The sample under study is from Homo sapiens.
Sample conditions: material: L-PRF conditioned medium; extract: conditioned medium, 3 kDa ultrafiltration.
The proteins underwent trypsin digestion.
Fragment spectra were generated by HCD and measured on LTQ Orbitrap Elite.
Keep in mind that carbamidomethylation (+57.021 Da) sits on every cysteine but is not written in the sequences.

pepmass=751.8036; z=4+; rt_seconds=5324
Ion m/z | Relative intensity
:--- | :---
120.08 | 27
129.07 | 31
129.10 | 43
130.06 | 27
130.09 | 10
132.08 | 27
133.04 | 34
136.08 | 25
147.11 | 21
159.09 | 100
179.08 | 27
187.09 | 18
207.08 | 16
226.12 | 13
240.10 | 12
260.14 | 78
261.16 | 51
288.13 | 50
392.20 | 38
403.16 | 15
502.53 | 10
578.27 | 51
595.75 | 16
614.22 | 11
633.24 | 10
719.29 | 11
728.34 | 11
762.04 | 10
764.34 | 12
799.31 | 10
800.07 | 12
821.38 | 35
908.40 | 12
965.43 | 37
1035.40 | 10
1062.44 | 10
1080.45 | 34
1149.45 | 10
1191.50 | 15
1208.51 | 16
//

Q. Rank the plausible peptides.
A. TWDNDNDKFEGNCAEQDGSGWWMNK (firm, 99%)

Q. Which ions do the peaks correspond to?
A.
y1: 147.11
y2: 261.16
y3: 392.20
y4: 578.27
y5: 764.34
y6: 821.38
y7: 908.40
y8: 965.43
y9: 1080.45
y10: 1208.51
b2: 288.13
b3: 403.16
y1-H2O: 129.10
y1-NH3: 130.09
y9-H2O: 1062.44
y10-NH3: 1191.50
y10-H2O^2: 595.75
b5-H2O: 614.22
a2: 260.14
F immonium: 120.08
C(cam) immonium: 133.04
W immonium: 159.09